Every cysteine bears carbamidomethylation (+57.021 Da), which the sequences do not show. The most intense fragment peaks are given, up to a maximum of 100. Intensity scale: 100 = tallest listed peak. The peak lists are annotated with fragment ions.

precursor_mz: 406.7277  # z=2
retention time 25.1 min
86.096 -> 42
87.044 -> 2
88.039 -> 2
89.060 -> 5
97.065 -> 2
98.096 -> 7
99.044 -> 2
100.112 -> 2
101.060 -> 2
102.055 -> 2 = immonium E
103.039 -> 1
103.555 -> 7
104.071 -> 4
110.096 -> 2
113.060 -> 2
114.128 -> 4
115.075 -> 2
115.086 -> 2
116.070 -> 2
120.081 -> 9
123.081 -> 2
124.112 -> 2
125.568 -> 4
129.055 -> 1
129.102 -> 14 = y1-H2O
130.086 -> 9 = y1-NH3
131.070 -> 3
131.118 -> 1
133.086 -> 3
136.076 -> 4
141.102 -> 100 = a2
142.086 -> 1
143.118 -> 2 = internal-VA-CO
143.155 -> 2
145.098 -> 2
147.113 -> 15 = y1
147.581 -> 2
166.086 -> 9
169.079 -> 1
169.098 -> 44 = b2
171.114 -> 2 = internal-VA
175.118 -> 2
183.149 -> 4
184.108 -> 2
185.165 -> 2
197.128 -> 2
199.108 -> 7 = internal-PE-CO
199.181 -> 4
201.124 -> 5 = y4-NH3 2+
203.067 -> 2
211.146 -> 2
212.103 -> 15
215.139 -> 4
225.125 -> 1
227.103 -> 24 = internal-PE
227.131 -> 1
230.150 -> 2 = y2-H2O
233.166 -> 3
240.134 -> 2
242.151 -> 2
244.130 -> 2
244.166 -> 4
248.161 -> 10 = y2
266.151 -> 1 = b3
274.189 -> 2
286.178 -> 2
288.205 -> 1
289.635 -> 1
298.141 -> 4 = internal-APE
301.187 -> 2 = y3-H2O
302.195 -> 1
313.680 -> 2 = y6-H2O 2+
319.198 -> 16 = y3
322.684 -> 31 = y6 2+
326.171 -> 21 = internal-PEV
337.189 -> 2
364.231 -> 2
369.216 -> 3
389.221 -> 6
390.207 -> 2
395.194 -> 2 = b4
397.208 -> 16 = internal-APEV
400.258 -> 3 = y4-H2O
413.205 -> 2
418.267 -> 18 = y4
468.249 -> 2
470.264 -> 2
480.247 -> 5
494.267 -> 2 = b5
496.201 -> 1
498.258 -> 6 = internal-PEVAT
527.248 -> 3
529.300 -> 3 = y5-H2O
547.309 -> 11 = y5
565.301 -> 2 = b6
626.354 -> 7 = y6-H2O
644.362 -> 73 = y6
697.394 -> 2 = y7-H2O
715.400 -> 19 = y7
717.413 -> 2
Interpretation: PAPEVATK
Probability correct: 0.99
PTMs: none | Theoretical neutral mass: 811.4440 Da | Error: -3.8 ppm | Intensity explained: 67% | Backbone bonds with an ion: 7 of 7 | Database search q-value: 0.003 | Measured neutral mass: 811.441 Da | Cleavage: one end was not made by the enzyme

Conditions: Protein cleavage by trypsin. Measured on Orbitrap Exploris 240 (HCD).